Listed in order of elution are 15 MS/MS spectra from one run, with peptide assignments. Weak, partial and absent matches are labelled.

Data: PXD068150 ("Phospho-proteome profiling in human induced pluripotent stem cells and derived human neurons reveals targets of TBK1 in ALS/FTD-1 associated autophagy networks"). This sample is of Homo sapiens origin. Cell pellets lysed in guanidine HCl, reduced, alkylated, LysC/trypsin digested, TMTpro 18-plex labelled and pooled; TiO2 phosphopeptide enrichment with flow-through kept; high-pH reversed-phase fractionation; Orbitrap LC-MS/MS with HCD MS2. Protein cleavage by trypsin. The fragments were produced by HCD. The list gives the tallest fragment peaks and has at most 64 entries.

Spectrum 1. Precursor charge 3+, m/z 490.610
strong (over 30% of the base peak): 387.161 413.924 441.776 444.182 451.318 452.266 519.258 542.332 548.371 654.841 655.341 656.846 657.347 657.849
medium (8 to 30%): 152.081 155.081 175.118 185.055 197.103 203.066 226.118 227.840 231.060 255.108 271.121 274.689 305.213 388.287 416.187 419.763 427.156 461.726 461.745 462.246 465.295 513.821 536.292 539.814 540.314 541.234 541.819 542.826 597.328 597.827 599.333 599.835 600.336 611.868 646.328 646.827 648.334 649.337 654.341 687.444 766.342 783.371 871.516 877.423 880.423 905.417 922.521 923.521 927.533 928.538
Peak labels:
| m/z | ion |
|---|---|
| 203.066 | a_2 |
| 231.060 | b_2 |
| 271.121 | b_5++ |
| 274.689 | y_2++ |
| 305.213 | tag ion |
| 387.161 | b_3 |
| 413.924 | y_8+++ |
| 416.187 | a_4 |
| 427.156 | b_4-NH3 |
| 444.182 | b_4 |
| 451.318 | y_1 |
| 452.266 | y_9+++ |
| 461.726 | b_8++ |
| 465.295 | y_5++ |
| 513.821 | y_6++ |
| 541.234 | b_5 |
| 542.332 | y_7++ |
| 548.371 | y_2 |
| 611.868 | y_8-NH3++ |
| 687.444 | y_3-NH3 |
| 766.342 | b_7 |
| 905.417 | b_8-NH3 |
Putative peptide: DDRGPPQRPK[TMTpro] 99%
Modified residues: a TMTpro tag on K10; Protein match: Eukaryotic translation initiation factor 4B (EIF4B, P23588); Taxon: Homo sapiens

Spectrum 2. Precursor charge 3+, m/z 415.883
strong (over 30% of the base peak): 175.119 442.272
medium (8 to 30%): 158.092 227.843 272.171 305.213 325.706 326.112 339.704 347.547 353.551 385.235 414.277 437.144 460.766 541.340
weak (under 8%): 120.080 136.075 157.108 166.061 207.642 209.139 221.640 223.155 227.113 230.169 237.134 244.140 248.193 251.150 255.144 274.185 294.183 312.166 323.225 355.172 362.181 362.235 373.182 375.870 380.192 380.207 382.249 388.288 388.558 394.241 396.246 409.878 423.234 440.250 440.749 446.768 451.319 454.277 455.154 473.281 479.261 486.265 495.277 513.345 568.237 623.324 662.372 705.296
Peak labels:
| m/z | ion |
|---|---|
| 157.108 | y_1-H2O |
| 158.092 | y_1-NH3 |
| 175.119 | y_1 |
| 209.139 | internal-VH-CO |
| 221.640 | b_1++ |
| 223.155 | internal-HL-CO |
| 237.134 | internal-VH |
| 251.150 | internal-HL |
| 305.213 | tag ion |
| 326.112 | y_2 |
| 339.704 | b_3++ |
| 362.181 | internal-HLE-H2O |
| 380.192 | internal-HLE |
| 396.246 | b_4++ |
| 409.878 | p-H2O+++ |
| 414.277 | a_1 |
| 437.144 | y_3-H2O |
| 442.272 | b_1 |
| 455.154 | y_3 |
| 460.766 | b_5++ |
| 479.261 | internal-VHLE |
| 513.345 | a_2 |
| 541.340 | b_2 |
| 568.237 | y_4 |
| 705.296 | y_5 |
Putative peptide: [TMTpro]-HVHLEC[Trioxidation]R 90%
Modified residues: a TMTpro tag on the N-terminus and trioxidation on C6; Protein match: Telomerase Cajal body protein 1 (WRAP53, Q9BUR4); Taxon: Homo sapiens

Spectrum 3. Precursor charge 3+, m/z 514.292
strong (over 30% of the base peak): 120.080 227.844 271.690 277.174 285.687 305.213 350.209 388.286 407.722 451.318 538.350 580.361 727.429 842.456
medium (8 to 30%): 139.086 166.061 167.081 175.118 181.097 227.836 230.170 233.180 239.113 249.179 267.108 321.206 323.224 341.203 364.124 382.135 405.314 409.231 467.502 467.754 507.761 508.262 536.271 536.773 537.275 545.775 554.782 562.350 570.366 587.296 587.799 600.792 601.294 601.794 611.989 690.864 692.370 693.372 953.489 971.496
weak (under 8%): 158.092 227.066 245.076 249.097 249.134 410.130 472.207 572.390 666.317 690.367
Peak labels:
| m/z | ion |
|---|---|
| 120.080 | imm. F |
| 227.066 | internal-ED-H2O |
| 239.113 | internal-HE-CO |
| 245.076 | internal-ED |
| 249.097 | internal-HE-H2O |
| 267.108 | internal-HE |
| 277.174 | b_2-NH3++ |
| 285.687 | b_2++ |
| 305.213 | tag ion |
| 341.203 | b_3-H2O++ |
| 350.209 | b_3++ |
| 364.124 | internal-HED-H2O |
| 382.135 | internal-HED |
| 405.314 | a_1 |
| 407.722 | b_4++ |
| 451.318 | y_1 |
| 536.773 | b_6-H2O++ |
| 537.275 | b_6-H2O++ isotope |
| 545.775 | b_6++ |
| 554.782 | y_6++ |
| 562.350 | y_2-H2O |
| 570.366 | b_2 |
| 580.361 | y_2 |
| 727.429 | y_3 |
| 842.456 | y_4 |
| 953.489 | y_5-H2O |
| 971.496 | y_5 |
Putative peptide: [TMTpro]-KHEDFEK[TMTpro] 65%; else K[TMTpro]HEDFEK[TMTpro] 30%
The peaks do not settle the modification site.
Protein match: Spectrin alpha chain, non-erythrocytic 1 (SPTAN1, Q13813); Taxon: Homo sapiens

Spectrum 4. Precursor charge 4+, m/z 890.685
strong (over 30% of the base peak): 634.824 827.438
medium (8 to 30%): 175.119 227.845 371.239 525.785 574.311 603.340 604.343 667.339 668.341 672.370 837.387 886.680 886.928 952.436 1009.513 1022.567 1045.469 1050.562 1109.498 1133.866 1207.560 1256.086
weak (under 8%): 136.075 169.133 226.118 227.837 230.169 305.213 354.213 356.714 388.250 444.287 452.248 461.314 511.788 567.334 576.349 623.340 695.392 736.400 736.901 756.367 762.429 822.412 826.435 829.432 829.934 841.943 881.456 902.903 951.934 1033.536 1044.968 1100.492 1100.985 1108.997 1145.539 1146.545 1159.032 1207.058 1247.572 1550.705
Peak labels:
| m/z | ion |
|---|---|
| 136.075 | imm. Y |
| 175.119 | y_1 |
| 305.213 | tag ion |
| 354.213 | y_3-NH3 |
| 356.714 | y_6++ |
| 371.239 | y_3 |
| 461.314 | b_1 |
| 525.785 | b_6++ |
| 567.334 | y_5-NH3 |
| 574.311 | b_7++ |
| 634.824 | y_12++ |
| 672.370 | b_9++ |
| 695.392 | y_6-NH3 |
| 736.400 | b_10++ |
| 736.901 | b_10++ isotope |
| 756.367 | y_15++ |
| 829.432 | b_12++ |
| 829.934 | b_12++ isotope |
| 837.387 | y_24+++ |
| 881.456 | y_8-NH3 |
| 951.934 | y_18++ |
| 952.436 | y_18++ isotope |
| 1009.513 | y_10-NH3 |
| 1022.567 | a_6 |
| 1033.536 | b_6-NH3 |
| 1044.968 | y_20++ |
| 1045.469 | y_20++ isotope |
| 1050.562 | b_6 |
| 1100.492 | y_21-NH3++ |
| 1100.985 | y_21-NH3++ isotope |
| 1108.997 | y_21++ |
| 1109.498 | y_21++ isotope |
| 1146.545 | b_18++ |
| 1207.058 | y_23++ |
Putative peptide: [TMTpro]-RPQYSNPPVQGEVM[Dioxidation]EGADNQGAGEQGRPVR 35%

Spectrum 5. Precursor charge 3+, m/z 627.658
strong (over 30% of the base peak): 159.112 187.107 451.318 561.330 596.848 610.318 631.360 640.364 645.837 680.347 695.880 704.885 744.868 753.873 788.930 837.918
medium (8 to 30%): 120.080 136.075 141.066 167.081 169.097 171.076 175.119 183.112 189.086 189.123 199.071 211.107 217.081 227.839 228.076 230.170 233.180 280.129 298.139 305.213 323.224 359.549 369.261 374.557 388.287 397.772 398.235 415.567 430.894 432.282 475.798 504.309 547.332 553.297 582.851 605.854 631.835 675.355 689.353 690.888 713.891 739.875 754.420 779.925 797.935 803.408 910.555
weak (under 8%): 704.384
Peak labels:
| m/z | ion |
|---|---|
| 159.112 | internal-VS-CO |
| 169.097 | internal-VS-H2O |
| 187.107 | internal-VS |
| 189.086 | internal-SE-CO |
| 189.123 | y_2 |
| 199.071 | internal-SE-H2O |
| 217.081 | internal-SE |
| 305.213 | tag ion |
| 369.261 | b_1++ |
| 397.772 | b_2++ |
| 432.282 | b_3-H3PO4++ |
| 475.798 | b_4-H3PO4++ |
| 504.309 | b_5-H3PO4++ |
| 553.297 | b_5++ |
| 561.330 | b_6-H3PO4++ |
| 596.848 | b_7-H3PO4++ |
| 610.318 | b_6++ |
| 640.364 | b_8-H3PO4++ |
| 645.837 | b_7++ |
| 680.347 | b_8-H2O++ |
| 689.353 | b_8++ |
| 704.885 | b_9-H3PO4++ |
| 744.868 | b_9-H2O++ |
| 753.873 | b_9++ |
| 754.420 | b_10-H3PO4++ |
| 797.935 | b_11-H3PO4++ |
| 803.408 | b_10++ |
| 837.918 | b_11-H2O++ |
Putative peptide: [TMTpro]-K[TMTpro]GS[Phospho]SGNASEVSVA 90%; else [TMTpro]-K[TMTpro]GSS[Phospho]GNASEVSVA 10%
The peaks do not settle the modification site.
Modified residues: a TMTpro tag on the N-terminus, a TMTpro tag on K1 and phosphorylation on S3; Protein match: Cytospin-A (SPECC1L, Q69YQ0); Taxon: Homo sapiens

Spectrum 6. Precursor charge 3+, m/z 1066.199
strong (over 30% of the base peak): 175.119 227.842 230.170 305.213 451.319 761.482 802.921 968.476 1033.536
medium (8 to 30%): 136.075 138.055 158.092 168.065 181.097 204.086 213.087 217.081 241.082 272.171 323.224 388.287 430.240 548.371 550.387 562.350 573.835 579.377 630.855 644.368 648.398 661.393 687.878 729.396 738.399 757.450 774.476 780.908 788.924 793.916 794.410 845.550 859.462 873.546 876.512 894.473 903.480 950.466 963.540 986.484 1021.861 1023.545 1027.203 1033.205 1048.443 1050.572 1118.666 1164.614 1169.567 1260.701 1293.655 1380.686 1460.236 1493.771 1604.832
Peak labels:
| m/z | ion |
|---|---|
| 217.081 | internal-SE |
| 305.213 | tag ion |
| 451.319 | y_1 |
| 562.350 | y_2-NH3 |
| 573.835 | b_7++ |
| 579.377 | y_2 |
| 630.855 | b_8++ |
| 644.368 | b_3-NH3 |
| 648.398 | y_3-H3PO4 |
| 661.393 | b_3 |
| 687.878 | b_9++ |
| 729.396 | b_10-H2O++ |
| 738.399 | b_10++ |
| 757.450 | b_4-NH3 |
| 761.482 | y_4-H3PO4 |
| 774.476 | b_4 |
| 793.916 | b_11-H2O++ |
| 794.410 | b_11-NH3++ |
| 802.921 | b_11++ |
| 845.550 | a_5 |
| 859.462 | y_4 |
| 873.546 | b_5 |
| 876.512 | y_5-H3PO4 |
| 894.473 | b_13-NH3++ |
| 963.540 | y_6-H3PO4 |
| 1033.205 | p-H3PO4+++ |
| 1033.536 | p-H3PO4+++ isotope |
| 1050.572 | y_7-H3PO4 |
| 1164.614 | y_8-H3PO4 |
| 1260.701 | b_8 |
| 1293.655 | y_9-H3PO4 |
| 1380.686 | y_10-H3PO4 |
| 1493.771 | y_11-H3PO4 |
| 1604.832 | b_11 |
Putative peptide: [TMTpro]-RAELVC[Carbamidomethyl]LNNTEISENSSDLS[Phospho]QK[TMTpro] via the M+1 peak 99%
Modified residues: a TMTpro tag on the N-terminus, carbamidomethylation on C6, phosphorylation on S20 and a TMTpro tag on K22; Protein match: Ankycorbin (RAI14, Q9P0K7); Taxon: Homo sapiens

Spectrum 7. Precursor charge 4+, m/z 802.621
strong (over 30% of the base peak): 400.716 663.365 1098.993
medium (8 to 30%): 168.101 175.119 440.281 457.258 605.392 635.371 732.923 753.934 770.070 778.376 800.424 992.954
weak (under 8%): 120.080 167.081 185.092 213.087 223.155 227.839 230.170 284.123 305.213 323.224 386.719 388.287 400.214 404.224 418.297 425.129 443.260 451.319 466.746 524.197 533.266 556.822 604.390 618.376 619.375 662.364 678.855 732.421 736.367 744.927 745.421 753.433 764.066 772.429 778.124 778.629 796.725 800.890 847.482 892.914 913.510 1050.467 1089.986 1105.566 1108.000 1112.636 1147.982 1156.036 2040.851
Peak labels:
| m/z | ion |
|---|---|
| 120.080 | imm. F |
| 175.119 | y_1 |
| 284.123 | internal-PDA |
| 305.213 | tag ion |
| 404.224 | y_3 |
| 418.297 | b_1 |
| 533.266 | y_4 |
| 556.822 | y_6++ |
| 678.855 | y_8++ |
| 736.367 | y_9++ |
| 800.890 | y_10++ |
| 892.914 | y_12-H3PO4++ |
| 992.954 | y_14-H3PO4++ |
| 1050.467 | y_15-H3PO4++ |
| 1098.993 | y_16-H3PO4++ |
| 1112.636 | y_6 |
| 1147.982 | y_16++ |
Putative peptide: [TMTpro]-IY[Phospho]HLPDAES[Phospho]DEDEDFK[TMTpro]EQTR via the M+2 peak 90%
Modified residues: a TMTpro tag on the N-terminus, phosphorylation on Y2, phosphorylation on S9 and a TMTpro tag on K16; Protein match: Septin-2 (SEPTIN2, Q15019); Taxon: Homo sapiens

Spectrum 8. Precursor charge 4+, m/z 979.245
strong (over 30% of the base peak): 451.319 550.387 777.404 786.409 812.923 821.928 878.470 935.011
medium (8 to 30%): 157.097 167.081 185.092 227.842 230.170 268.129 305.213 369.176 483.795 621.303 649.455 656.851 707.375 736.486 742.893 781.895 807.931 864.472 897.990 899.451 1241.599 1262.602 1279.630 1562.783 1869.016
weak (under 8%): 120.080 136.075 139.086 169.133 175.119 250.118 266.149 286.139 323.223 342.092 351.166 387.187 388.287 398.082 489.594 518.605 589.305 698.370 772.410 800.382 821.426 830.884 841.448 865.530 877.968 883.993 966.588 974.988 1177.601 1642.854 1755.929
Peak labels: no assignments
Putative peptide: unassigned

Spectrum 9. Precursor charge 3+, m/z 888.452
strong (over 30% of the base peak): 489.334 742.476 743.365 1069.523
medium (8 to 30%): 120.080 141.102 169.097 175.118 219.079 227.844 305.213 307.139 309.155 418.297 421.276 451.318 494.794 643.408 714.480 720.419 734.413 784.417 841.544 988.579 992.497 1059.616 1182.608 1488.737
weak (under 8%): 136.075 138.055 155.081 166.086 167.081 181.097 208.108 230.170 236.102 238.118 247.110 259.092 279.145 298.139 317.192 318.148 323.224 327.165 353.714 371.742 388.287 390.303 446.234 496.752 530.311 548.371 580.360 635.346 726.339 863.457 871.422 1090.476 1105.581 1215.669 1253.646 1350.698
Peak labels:
| m/z | ion |
|---|---|
| 141.102 | internal-AP-CO |
| 155.081 | internal-PG |
| 169.097 | internal-AP |
| 175.118 | y_1 |
| 219.079 | internal-M[Oxidation]A |
| 247.110 | internal-VM[Oxidation] |
| 259.092 | internal-EE |
| 298.139 | internal-PAE |
| 305.213 | tag ion |
| 309.155 | internal-PTQ-H2O |
| 317.192 | y_3 |
| 318.148 | internal-VM[Oxidation]A |
| 327.165 | internal-PTQ |
| 390.303 | a_1 |
| 418.297 | b_1 |
| 446.234 | y_4 |
| 489.334 | b_2 |
| 643.408 | b_4 |
| 714.480 | a_5 |
| 726.339 | y_7-NH3 |
| 742.476 | b_5 |
| 743.365 | y_7 |
| 841.544 | b_6 |
| 871.422 | y_8 |
| 988.579 | b_7 |
| 1059.616 | b_8 |
| 1069.523 | y_10 |
| 1182.608 | y_11 |
| 1215.669 | b_10-H3PO4 |
| 1253.646 | y_12 |
| 1350.698 | y_13 |
Putative peptide: [TMTpro]-IAPGVVM[Oxidation]ASS[Phospho]PALPTQPAEEAAR 85%; else [TMTpro]-IAPGVVM[Oxidation]AS[Phospho]SPALPTQPAEEAAR 10%
The peaks do not settle the modification site.
Modified residues: a TMTpro tag on the N-terminus, oxidation on M7 and phosphorylation on S10; Protein match: Cyclic AMP-responsive element-binding protein 1 (CREB1, P16220); Taxon: Homo sapiens

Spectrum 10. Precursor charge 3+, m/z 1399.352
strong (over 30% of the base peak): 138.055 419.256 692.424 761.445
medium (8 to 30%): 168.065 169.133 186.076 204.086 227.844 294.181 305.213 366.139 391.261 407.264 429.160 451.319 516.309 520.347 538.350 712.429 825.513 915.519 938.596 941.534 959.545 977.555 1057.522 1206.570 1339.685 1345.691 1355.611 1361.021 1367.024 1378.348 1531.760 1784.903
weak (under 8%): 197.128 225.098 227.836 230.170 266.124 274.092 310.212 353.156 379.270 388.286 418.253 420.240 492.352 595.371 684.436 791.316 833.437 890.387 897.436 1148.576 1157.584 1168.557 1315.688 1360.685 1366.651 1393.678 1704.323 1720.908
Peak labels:
| m/z | ion |
|---|---|
| 169.133 | internal-PV-CO |
| 197.128 | internal-PV |
| 225.098 | internal-SH |
| 266.124 | internal-HQ |
| 294.181 | internal-PPV |
| 305.213 | tag ion |
| 310.212 | internal-PVL |
| 353.156 | internal-SHQ |
| 391.261 | a_1 |
| 407.264 | internal-PPVL |
| 419.256 | b_1 |
| 429.160 | internal-PSED |
| 451.319 | y_1 |
| 516.309 | b_2 |
| 520.347 | internal-PPVLI |
| 538.350 | y_2 |
| 595.371 | y_3 |
| 684.436 | a_4 |
| 692.424 | y_4 |
| 712.429 | b_4 |
| 761.445 | y_5-H2O |
| 825.513 | b_5 |
| 938.596 | b_6 |
| 959.545 | y_7-H3PO4 |
| 1057.522 | y_7 |
| 1157.584 | y_20-H3PO4++ |
| 1168.557 | y_8-NH3 |
| 1206.570 | y_20++ |
| 1315.688 | b_9 |
| 1393.678 | p-NH3+++ |
| 1531.760 | b_11 |
| 1720.908 | b_14-CH4SO |
| 1784.903 | b_14 |
Putative peptide: [TMTpro]-NPPVLIM[Oxidation]N[Deamidated]DSEGPVPSEDFSGAVLSHQPT[Phospho]SPGSK[TMTpro] 75%; else [TMTpro]-NPPVLIM[Oxidation]NDSEGPVPSEDFSGAVLSHQPTS[Phospho]PGSK[TMTpro] via the M+1 peak 15%
Protein match: Sal-like protein 4 (SALL4, Q9UJQ4); Taxon: Homo sapiens

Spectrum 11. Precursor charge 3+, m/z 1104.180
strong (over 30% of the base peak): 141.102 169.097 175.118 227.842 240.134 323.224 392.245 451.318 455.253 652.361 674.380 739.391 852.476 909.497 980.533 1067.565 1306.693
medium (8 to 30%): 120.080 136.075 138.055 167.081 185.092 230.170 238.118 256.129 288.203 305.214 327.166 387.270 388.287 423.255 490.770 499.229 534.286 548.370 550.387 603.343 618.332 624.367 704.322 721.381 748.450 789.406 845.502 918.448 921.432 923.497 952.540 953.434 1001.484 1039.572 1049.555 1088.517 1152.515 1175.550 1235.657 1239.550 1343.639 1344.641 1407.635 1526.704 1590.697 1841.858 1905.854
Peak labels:
| m/z | ion |
|---|---|
| 120.080 | imm. F |
| 136.075 | imm. Y |
| 141.102 | internal-PA-CO |
| 167.081 | internal-SP-H2O |
| 169.097 | internal-PA |
| 175.118 | y_1 |
| 185.092 | internal-SP |
| 238.118 | internal-ASP-H2O |
| 240.134 | internal-PAA |
| 256.129 | internal-ASP |
| 288.203 | y_2 |
| 305.214 | tag ion |
| 327.166 | internal-ASPA |
| 387.270 | y_3 |
| 392.245 | b_1 |
| 603.343 | y_5 |
| 624.367 | a_3 |
| 652.361 | b_3 |
| 674.380 | y_6 |
| 704.322 | y_13++ |
| 721.381 | b_4-H2O |
| 739.391 | b_4 |
| 789.406 | y_7 |
| 852.476 | b_5 |
| 909.497 | b_6 |
| 918.448 | y_8 |
| 952.540 | a_7 |
| 953.434 | y_19-H3PO4++ |
| 980.533 | b_7 |
| 1001.484 | y_9-CH4SO |
| 1039.572 | a_8 |
| 1049.555 | b_8-H2O |
| 1067.565 | b_8 |
| 1088.517 | y_10-CH4SO |
| 1152.515 | y_10 |
| 1175.550 | y_11-CH4SO |
| 1235.657 | b_10 |
| 1239.550 | y_11 |
| 1306.693 | b_11 |
| 1343.639 | y_13-CH4SO |
| 1344.641 | y_13-CH4SO isotope |
| 1407.635 | y_13 |
| 1590.697 | y_16-H3PO4 |
| 1905.854 | y_19-H3PO4 |
Putative peptide: [TMTpro]-SPYSLGASPAAPAFGGS[Phospho]PASSM[Oxidation]EDASEVIR via the M+1 peak 99%
Modified residues: a TMTpro tag on the N-terminus, phosphorylation on S17 and oxidation on M22; Protein match: Kinesin-like protein KIF21B (KIF21B, O75037); Taxon: Homo sapiens

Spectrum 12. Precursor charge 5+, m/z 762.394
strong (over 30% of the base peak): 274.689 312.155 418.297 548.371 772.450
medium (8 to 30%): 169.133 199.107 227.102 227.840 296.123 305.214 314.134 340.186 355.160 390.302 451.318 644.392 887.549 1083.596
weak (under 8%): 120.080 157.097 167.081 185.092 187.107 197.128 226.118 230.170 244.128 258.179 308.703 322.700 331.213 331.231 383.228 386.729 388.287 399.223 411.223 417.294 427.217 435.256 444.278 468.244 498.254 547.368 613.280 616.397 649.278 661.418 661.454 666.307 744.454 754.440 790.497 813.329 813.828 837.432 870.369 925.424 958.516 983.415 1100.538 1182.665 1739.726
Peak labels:
| m/z | ion |
|---|---|
| 169.133 | internal-PV-CO |
| 197.128 | internal-PV |
| 199.107 | internal-PE-CO |
| 226.118 | internal-QP |
| 227.102 | internal-PE |
| 274.689 | y_2++ |
| 305.214 | tag ion |
| 312.155 | internal-PVD |
| 331.231 | y_3++ |
| 340.186 | internal-ELP |
| 355.160 | internal-PEQ |
| 390.302 | a_1 |
| 411.223 | internal-PVDV |
| 418.297 | b_1 |
| 444.278 | y_5++ |
| 451.318 | y_1 |
| 468.244 | internal-PQEL |
| 548.371 | y_2 |
| 616.397 | a_3 |
| 644.392 | b_3 |
| 661.454 | y_3 |
| 666.307 | internal-PEQPVD |
| 744.454 | a_4 |
| 754.440 | b_4-H2O |
| 772.450 | b_4 |
| 790.497 | y_4 |
| 887.549 | y_5 |
| 1083.596 | b_7 |
| 1182.665 | b_8 |
Putative peptide: [TMTpro]-LPEQPVDVPS[Phospho]EIADSSM[Oxidation]TRPQELPELPK[TMTpro] via the M+1 peak 30%; else [TMTpro]-LPEQPVDVPSEIADS[Phospho]SM[Oxidation]TRPQELPELPK[TMTpro] via the M+1 peak 25%; else [TMTpro]-LPEQPVDVPSEIADSS[Phospho]M[Oxidation]TRPQELPELPK[TMTpro] via the M+1 peak 20%; else [TMTpro]-LPEQPVDVPSEIADSSM[Oxidation]T[Phospho]RPQELPELPK[TMTpro] via the M+1 peak 10%
The peaks do not settle the modification site.
Protein match: Protein SON (SON, P18583); Taxon: Homo sapiens

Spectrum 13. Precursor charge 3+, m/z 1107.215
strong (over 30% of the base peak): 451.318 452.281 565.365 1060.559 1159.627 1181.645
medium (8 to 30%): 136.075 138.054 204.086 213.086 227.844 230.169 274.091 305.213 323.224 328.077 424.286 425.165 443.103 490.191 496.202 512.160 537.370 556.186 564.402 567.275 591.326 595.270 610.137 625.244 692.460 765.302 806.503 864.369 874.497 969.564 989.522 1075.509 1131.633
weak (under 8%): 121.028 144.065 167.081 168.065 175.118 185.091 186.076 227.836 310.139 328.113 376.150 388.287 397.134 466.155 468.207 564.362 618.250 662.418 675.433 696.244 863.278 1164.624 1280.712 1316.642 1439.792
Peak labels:
| m/z | ion |
|---|---|
| 136.075 | imm. Y |
| 185.091 | internal-PD-CO |
| 213.086 | internal-PD |
| 305.213 | tag ion |
| 310.139 | internal-PPD |
| 328.113 | internal-PDD |
| 376.150 | internal-PDY |
| 424.286 | a_1 |
| 425.165 | internal-PPDD |
| 451.318 | y_1 |
| 452.281 | b_1 |
| 490.191 | internal-PDYN |
| 496.202 | internal-PPDDA |
| 537.370 | a_2 |
| 564.402 | y_2 |
| 565.365 | b_2 |
| 591.326 | y_7++ |
| 595.270 | internal-PPDDAV |
| 610.137 | internal-PS[Phospho]DDD |
| 618.250 | internal-PDYNQ |
| 662.418 | b_3 |
| 675.433 | y_3-NH3 |
| 692.460 | y_3 |
| 806.503 | y_4 |
| 874.497 | b_5 |
| 969.564 | y_5 |
| 989.522 | b_6 |
| 1060.559 | b_7 |
| 1131.633 | a_8 |
| 1159.627 | b_8 |
| 1164.624 | y_7-NH3 |
| 1181.645 | y_7 |
| 1280.712 | y_8 |
Putative peptide: [TMTpro]-FLPPDDAVPS[Phospho]DDDLGTVPDYNQLK[TMTpro] 75%; else [TMTpro]-FLPPDDAVPSDDDLGT[Phospho]VPDYNQLK[TMTpro] 20%
The peaks do not settle the modification site.
Protein match: Host cell factor 1 (HCFC1, P51610); Taxon: Homo sapiens

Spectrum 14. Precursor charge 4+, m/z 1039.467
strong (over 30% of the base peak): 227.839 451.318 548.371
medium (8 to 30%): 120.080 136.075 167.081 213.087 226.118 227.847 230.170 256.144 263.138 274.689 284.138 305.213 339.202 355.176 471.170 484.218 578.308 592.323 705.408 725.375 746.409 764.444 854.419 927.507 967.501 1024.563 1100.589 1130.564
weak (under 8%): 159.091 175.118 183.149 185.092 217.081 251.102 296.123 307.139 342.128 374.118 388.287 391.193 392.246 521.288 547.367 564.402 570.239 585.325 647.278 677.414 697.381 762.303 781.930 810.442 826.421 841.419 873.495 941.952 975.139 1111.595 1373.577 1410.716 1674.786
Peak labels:
| m/z | ion |
|---|---|
| 120.080 | imm. F |
| 136.075 | imm. Y |
| 159.091 | imm. W |
| 217.081 | internal-SE |
| 226.118 | internal-PQ |
| 251.102 | internal-YS |
| 256.144 | internal-PW-CO |
| 274.689 | y_2++ |
| 284.138 | internal-PW |
| 305.213 | tag ion |
| 339.202 | internal-PQL |
| 355.176 | internal-PWA |
| 391.193 | internal-LYN |
| 392.246 | b_1 |
| 451.318 | y_1 |
| 484.218 | internal-PWAE |
| 521.288 | b_2 |
| 548.371 | y_2 |
| 578.308 | b_3 |
| 647.278 | internal-PWAEY |
| 677.414 | y_3 |
| 697.381 | a_4 |
| 725.375 | b_4 |
| 764.444 | y_4 |
| 826.421 | a_5 |
| 854.419 | b_5 |
| 927.507 | y_5 |
| 967.501 | b_6 |
| 1130.564 | b_7 |
| 1410.716 | y_9 |
| 1674.786 | b_12 |
Putative peptide: [TMTpro]-SEGFELYNNSTQN[Deamidated]GS[Phospho]PES[Phospho]PQLPWAEYSEPK[TMTpro] 65%; else [TMTpro]-SEGFELYNNSTQNGS[Phospho]PES[Phospho]PQLPWAEYSEPK[TMTpro] via the M+1 peak 5%; else [TMTpro]-SEGFELYNN[Deamidated]STQNGS[Phospho]PES[Phospho]PQLPWAEYSEPK[TMTpro] 5%
Either deamidation, or the instrument picked a heavier isotope.

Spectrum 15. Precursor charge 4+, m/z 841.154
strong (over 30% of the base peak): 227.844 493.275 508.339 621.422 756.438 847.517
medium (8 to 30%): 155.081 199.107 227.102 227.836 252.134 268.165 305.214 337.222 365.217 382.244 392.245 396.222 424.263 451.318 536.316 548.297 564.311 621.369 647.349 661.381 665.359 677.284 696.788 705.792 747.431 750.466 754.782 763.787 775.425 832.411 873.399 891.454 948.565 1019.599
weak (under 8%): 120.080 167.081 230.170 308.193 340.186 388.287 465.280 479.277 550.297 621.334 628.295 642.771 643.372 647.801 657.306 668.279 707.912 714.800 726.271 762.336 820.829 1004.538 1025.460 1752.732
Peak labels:
| m/z | ion |
|---|---|
| 155.081 | internal-PG |
| 199.107 | internal-TP |
| 227.102 | internal-PE |
| 252.134 | internal-PPG |
| 268.165 | internal-PGL |
| 305.214 | tag ion |
| 340.186 | internal-PEL |
| 365.217 | internal-LPPG |
| 392.245 | b_1 |
| 396.222 | internal-PGLQ |
| 424.263 | y_5++ |
| 451.318 | y_1 |
| 479.277 | b_2 |
| 493.275 | internal-PPGLQ |
| 508.339 | y_2 |
| 548.297 | b_3-H3PO4 |
| 564.311 | internal-PPGLQA |
| 621.422 | y_3 |
| 661.381 | b_4-H3PO4 |
| 707.912 | y_11++ |
| 747.431 | y_12-H2O++ |
| 750.466 | y_4 |
| 756.438 | y_12++ |
| 775.425 | b_5-H3PO4 |
| 847.517 | y_5 |
| 873.399 | b_5 |
| 948.565 | y_6 |
| 1019.599 | y_7 |
| 1752.732 | b_14-H3PO4 |
Putative peptide: [TMTpro]-SSS[Phospho]LNS[Phospho]TDS[Phospho]GSGLLPPGLQATPELGK[TMTpro] 25%; else [TMTpro]-SSS[Phospho]LNS[Phospho]TDSGS[Phospho]GLLPPGLQATPELGK[TMTpro] 20%; else [TMTpro]-SSS[Phospho]LNSTDS[Phospho]GS[Phospho]GLLPPGLQATPELGK[TMTpro] 15%; else [TMTpro]-SSS[Phospho]LNS[Phospho]T[Phospho]DSGSGLLPPGLQATPELGK[TMTpro] 15%
The peaks do not settle the modification site.